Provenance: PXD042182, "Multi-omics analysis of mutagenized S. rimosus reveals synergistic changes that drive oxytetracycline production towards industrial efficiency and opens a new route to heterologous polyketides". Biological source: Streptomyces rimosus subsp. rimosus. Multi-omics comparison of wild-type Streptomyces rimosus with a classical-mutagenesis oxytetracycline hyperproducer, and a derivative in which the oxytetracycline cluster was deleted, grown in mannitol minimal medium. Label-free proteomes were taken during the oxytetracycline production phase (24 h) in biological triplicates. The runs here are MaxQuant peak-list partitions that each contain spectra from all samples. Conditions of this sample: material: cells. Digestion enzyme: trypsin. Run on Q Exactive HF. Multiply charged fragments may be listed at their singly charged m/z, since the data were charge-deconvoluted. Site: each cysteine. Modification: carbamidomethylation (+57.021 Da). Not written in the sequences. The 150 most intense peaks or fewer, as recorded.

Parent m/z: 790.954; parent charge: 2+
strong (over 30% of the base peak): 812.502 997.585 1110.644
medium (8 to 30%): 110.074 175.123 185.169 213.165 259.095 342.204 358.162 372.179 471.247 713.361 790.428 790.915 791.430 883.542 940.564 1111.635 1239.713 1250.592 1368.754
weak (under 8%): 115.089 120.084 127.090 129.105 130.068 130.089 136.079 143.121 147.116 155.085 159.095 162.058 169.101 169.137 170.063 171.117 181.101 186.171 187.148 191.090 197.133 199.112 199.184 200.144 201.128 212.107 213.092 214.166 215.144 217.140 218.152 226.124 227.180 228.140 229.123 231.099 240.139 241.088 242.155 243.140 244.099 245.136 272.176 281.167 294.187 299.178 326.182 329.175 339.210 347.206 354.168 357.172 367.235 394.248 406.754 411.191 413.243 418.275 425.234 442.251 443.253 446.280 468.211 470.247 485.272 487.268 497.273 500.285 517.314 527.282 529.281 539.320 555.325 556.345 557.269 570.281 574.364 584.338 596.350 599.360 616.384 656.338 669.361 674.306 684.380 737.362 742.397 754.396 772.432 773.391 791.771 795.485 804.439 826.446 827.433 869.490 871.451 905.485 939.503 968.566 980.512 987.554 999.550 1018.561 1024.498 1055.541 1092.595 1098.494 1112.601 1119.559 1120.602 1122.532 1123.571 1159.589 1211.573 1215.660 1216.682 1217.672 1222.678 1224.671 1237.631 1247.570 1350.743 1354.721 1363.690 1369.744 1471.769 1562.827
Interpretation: IVEELGGAPVVAVATR
Estimated probability: 99%
Next best: none in contention
Modified residues: none; Elemental formula: C70H121N19O22; Calculated monoisotopic mass: 1579.8934 Da; Explained intensity: 44%; Bonds covered: 11 of 15; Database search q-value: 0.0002; From protein: DUF1611 domain-containing protein (SRIMR7_33125, A0ABY3Z9L2)
Explained peaks:
y3 +ATR	347.206
y4 +V	446.280
y5 +A	517.314
y6 +V	616.384
y8 +PV	812.502
y8^2	406.754
y9 +A	883.542
y10 +G	940.564
y11 +G	997.585
y13 +EL	1239.713
y14 +E	1368.754
b3 +IVE	342.204
b4 +E	471.247
b5 +L	584.338
y5-NH3	500.285
y6-NH3	599.360
y8-NH3	795.485
y13-NH3	1222.678
y14-H2O	1350.743
a4	443.253
int EE-CO	231.099
int EE	259.095
int EEL-H2O	354.168
int VEE	358.162
int APVV	367.235
int EEL	372.179